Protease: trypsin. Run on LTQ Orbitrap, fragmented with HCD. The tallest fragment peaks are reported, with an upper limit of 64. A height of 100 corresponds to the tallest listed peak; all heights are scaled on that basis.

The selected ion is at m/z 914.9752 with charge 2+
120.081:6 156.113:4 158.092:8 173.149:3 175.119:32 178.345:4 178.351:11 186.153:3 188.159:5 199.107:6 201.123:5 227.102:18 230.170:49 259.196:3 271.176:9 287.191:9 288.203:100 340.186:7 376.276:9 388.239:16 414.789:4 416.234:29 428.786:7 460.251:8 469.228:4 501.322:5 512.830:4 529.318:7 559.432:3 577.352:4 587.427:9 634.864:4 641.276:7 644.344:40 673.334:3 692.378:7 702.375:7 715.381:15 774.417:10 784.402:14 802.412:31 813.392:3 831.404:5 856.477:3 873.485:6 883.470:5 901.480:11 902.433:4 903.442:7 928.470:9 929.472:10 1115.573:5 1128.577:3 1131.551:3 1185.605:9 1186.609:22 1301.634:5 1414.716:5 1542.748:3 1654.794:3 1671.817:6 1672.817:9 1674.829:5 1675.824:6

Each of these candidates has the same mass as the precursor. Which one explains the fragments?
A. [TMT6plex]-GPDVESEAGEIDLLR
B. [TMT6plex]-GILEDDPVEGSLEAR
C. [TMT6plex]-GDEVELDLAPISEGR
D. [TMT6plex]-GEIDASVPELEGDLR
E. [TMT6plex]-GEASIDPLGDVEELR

Pick D, [TMT6plex]-GEIDASVPELEGDLR. b and y ions that find a matching peak: 4 for A, 3 for B, 3 for C, 14 for D and 6 for E.

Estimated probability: 99%
Labelled peaks: 158.092 is y1-NH3, 175.119 is y1, 199.107 is internal PE-CO, 227.102 is internal PE, 230.170 is cleaved tag, 259.196 is a1, 271.176 is y2-NH3, 287.191 is b1, 288.203 is y2, 340.186 is internal PEL, 388.239 is a2, 416.234 is b2, 460.251 is y4, 469.228 is internal PELE, 501.322 is a3, 529.318 is b3, 641.276 is internal PELEGD, 644.344 is b4, 702.375 is y6, 715.381 is b5, 774.417 is a6, 784.402 is b6-H2O, 802.412 is b6, 873.485 is a7, 883.470 is b7-H2O, 901.480 is b7, 928.470 is y8, 929.472 is y8 13C, 1185.605 is y11, 1542.748 is y14